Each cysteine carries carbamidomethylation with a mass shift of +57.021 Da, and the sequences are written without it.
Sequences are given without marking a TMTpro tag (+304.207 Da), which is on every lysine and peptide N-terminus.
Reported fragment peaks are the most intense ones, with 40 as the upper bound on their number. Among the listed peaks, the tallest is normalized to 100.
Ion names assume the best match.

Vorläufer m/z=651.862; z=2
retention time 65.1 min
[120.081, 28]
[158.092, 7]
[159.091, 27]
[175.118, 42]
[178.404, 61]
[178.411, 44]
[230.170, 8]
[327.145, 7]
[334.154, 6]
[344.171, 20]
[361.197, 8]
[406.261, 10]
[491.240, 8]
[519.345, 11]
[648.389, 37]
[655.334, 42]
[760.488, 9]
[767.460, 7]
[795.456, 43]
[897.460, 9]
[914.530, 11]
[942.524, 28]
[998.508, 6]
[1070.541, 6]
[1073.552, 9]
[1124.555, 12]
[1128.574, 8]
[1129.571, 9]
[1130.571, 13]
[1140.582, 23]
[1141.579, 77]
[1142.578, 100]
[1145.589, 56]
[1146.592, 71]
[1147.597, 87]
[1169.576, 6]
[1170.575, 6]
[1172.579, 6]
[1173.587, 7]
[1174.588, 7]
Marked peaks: 120.081 = F immonium, 158.092 = y(1)-NH3, 159.091 = W immonium, 175.118 = y(1), 344.171 = y(2)-NH3, 361.197 = y(2), 406.261 = b(1), 491.240 = y(3)-NH3, 519.345 = b(2), 648.389 = b(3), 655.334 = y(4), 767.460 = a(4), 795.456 = b(4), 897.460 = y(6), 914.530 = a(5), 942.524 = b(5)
Peptide matches:
1) TLEFFWR | secure, 99%
PTMs: only the fixed ones | Formula: C58[13C]7H92N12[15N]2O14 | Calculated mass: 1301.7093 Da | Cleavages seen: 6 of 6 | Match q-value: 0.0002 | Observed mass: 1301.709 Da

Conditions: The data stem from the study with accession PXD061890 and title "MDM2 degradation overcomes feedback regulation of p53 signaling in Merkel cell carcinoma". organism=Homo sapiens. The peptides come from proteins digested with trypsin. Fragmentation: HCD; instrument: Orbitrap Fusion Lumos.